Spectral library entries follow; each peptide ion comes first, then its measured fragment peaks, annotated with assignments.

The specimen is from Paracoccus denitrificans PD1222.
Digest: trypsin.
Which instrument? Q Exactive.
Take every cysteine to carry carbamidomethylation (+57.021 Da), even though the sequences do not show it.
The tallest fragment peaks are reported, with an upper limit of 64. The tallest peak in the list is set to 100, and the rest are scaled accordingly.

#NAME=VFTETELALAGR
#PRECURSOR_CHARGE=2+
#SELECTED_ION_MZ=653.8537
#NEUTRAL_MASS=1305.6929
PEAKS
101.072(7), 102.056(7) immonium E
110.072(12), 120.081(100) immonium F
129.103(16), 130.065(9)
136.075(3), 143.118(8)
147.113(7), 158.093(3) y1-NH3
171.113(15), 175.120(21) y1
185.093(4), 186.088(3)
197.128(3), 201.124(4)
203.103(16) internal TE-CO, 213.087(9) internal TE-H2O
219.149(99) a2, 219.170(3)
221.129(7) internal FT-CO, 227.107(4)
228.135(11), 229.118(3)
231.097(18) internal TE, 232.141(16) y2
244.093(11), 246.125(4)
247.145(44) b2, 249.124(11) internal FT
257.091(13), 260.197(4)
270.181(3), 274.119(4)
297.118(9), 303.177(21) y3
314.135(4) internal TET-H2O, 330.181(10) b3-H2O
332.145(4) internal TET, 348.192(11) b3
357.177(3), 360.156(8)
383.216(9), 416.262(22) y4
461.197(4), 487.300(29) y5
521.780(10) y10-H2O^2, 595.315(4) y11-H2O^2
600.384(38) y6, 609.385(4)
644.850(3) precursor-H2O^2, 675.367(3)
729.427(28) y7, 731.372(3)
795.368(9), 830.473(62) y8
837.490(3), 908.448(7)
909.437(4), 959.514(26) y9
1032.559(4), 1042.557(4) y10-H2O
1060.562(74) y10, 1207.630(9) y11
How sure: confident, 99%

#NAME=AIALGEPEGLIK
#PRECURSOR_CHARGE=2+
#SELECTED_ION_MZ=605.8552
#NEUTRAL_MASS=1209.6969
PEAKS
84.045(4) immonium E-H2O, 84.082(7) immonium K-NH3
86.097(61) immonium L/I, 104.054(5)
110.072(11), 115.087(24)
120.081(11), 129.103(14) y1-H2O
130.087(5) y1-NH3, 143.082(14)
143.118(3) internal LG-CO, 145.097(3)
147.113(10) y1, 157.134(100) a2
159.077(3) internal GE-CO, 171.077(4)
171.113(4) internal LG, 171.150(8)
173.092(4), 173.129(3)
175.119(5), 185.129(80) b2
187.072(8) internal GE, 189.087(3)
201.124(2), 204.134(11)
211.144(4), 217.082(6)
219.149(4), 226.119(2)
227.103(4) internal EP, 240.134(3)
242.150(7) internal ALG, 244.130(3)
256.166(50) b3, 260.197(5) y2
268.166(3), 270.109(3)
284.124(4) internal GEP, 313.187(3)
335.174(7), 339.202(3)
341.255(4), 356.172(3)
369.212(4), 371.194(3) internal ALGE
397.209(8) internal LGEP, 406.213(3)
430.301(6) y4, 510.292(5) internal PEGLI
583.271(6), 656.398(37) y6
673.370(11), 696.357(6)
716.427(3), 744.413(5)
767.414(5), 785.441(3) y7
842.461(39) y8, 854.493(5)
891.470(5), 955.546(16) y9
1026.584(24) y10, 1028.563(3)
How sure: confident, 99%